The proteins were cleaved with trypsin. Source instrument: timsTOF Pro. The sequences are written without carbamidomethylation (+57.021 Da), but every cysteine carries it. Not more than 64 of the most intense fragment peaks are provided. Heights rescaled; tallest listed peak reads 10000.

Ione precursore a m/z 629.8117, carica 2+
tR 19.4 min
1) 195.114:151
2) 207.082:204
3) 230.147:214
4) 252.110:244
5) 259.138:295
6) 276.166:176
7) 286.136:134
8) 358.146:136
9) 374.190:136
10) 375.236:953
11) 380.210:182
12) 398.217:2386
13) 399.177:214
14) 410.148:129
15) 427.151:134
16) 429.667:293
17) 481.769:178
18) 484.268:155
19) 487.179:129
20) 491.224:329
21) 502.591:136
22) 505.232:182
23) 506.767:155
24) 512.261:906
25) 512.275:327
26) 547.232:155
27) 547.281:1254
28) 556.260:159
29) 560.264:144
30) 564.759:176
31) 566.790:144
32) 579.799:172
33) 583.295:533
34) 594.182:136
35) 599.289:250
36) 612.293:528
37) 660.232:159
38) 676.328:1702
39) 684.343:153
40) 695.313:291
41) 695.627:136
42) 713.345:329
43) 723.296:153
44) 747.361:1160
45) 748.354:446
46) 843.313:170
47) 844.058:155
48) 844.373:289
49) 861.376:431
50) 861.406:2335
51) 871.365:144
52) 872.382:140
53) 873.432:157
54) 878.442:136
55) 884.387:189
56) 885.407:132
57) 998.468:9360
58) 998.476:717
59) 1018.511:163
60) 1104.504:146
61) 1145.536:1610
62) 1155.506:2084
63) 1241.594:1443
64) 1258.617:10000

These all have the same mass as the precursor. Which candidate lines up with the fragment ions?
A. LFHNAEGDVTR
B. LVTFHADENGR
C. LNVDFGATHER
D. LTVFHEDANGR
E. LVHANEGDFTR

A, LFHNAEGDVTR. Matched b and y ions stand at 13 for A, 1 for B, 1 for C, 1 for D and 2 for E.

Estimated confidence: secure, 99%
Peak annotations: 252.110 -> internal HN | 259.138 -> y2-17 | 276.166 -> y2 | 374.190 -> y7^2 | 375.236 -> y3 | 380.210 -> b3-18 | 398.217 -> b3 | 399.177 -> internal FHN | 484.268 -> a4 | 491.224 -> y9-17^2 | 512.261 -> b4 | 547.281 -> y5 | 564.759 -> y10-17^2 | 583.295 -> b5 | 676.328 -> y6 | 695.313 -> b6-17 | 747.361 -> y7 | 844.373 -> y8-17 | 861.406 -> y8 | 884.387 -> b8 | 998.468 -> y9 | 1145.536 -> y10 | 1258.617 -> precursor